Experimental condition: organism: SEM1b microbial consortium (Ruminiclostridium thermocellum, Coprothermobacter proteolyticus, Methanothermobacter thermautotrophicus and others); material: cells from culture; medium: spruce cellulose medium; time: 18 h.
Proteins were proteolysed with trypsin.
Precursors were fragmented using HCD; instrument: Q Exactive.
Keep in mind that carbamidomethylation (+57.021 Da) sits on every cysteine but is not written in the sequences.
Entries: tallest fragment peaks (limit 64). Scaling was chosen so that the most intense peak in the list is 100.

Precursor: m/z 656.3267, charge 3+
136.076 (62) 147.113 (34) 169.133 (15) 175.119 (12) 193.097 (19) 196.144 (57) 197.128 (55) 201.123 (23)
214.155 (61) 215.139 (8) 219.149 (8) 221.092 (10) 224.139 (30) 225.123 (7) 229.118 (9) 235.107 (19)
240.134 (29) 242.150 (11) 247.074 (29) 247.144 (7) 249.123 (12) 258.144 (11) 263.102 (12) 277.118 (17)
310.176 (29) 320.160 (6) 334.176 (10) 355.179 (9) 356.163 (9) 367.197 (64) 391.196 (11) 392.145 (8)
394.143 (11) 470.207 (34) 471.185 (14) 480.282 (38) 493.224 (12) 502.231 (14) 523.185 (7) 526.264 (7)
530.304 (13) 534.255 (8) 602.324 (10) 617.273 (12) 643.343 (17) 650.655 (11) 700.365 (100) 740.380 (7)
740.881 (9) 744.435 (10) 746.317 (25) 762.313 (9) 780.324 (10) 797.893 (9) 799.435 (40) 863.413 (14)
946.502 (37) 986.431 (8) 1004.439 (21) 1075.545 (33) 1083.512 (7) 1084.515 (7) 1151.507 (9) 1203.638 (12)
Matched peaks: 147.11 (y1 +K), 310.18 (y2 +Y), 367.20 (y3 +G), 480.28 (y4 +L), 643.34 (y5 +Y), 700.37 (y6 +G), 799.44 (y7 +V), 946.50 (y8 +F), 1075.55 (y9 +E), 1203.64 (y10 +K), 602.32 (y10^2+), 740.38 (y12^2+ +FE), 797.89 (y13^2+ +D), 863.41 (y14^2+ +M), 242.15 (b2 +QI), 224.14 (b2-H2O), 225.12 (b2-NH3), 355.18 (b3-H2O), 356.16 (b3-NH3), 470.21 (b4-H2O), 471.19 (b4-NH3), 617.27 (b5-H2O), 746.32 (b6-H2O), 1004.44 (b8-NH3), 502.23 (b8-H2O^2+), 1151.51 (b9-NH3), 214.16 (a2), 650.66 (precursor-NH3^3+), 193.10 (int. GY-CO), 219.15 (int. FV-CO), 221.09 (int. GY), 235.11 (int. DF-CO), 240.13 (int. EK-H2O), 247.07 (int. MD), 247.14 (int. FV), 249.12 (int. FE-CO), 258.14 (int. EK), 263.10 (int. DF), 277.12 (int. FE), 320.16 (int. VGY), 334.18 (int. GYL), 391.20 (int. GYLG), 392.15 (int. DFE), 394.14 (int. MDF), 523.19 (int. MDFE), 534.26 (int. FEKE), 136.08 (immonium Y), 740.88 (y12^2+ isotope)
Hits:
1) QIMDFEKEFVGYLGYK: near certain
PTMs: none; Molecular formula: C93H135N19O26S; Calculated mass: 1965.9546 Da; From protein: Metal-dependent carboxypeptidase (ctaQ, B5Y9R3); Position in protein: 128-143; Organism: Coprothermobacter proteolyticus; Measured neutral mass: 1965.958 Da; Order not fixed by the main ion series: Q1-I2, F5-E6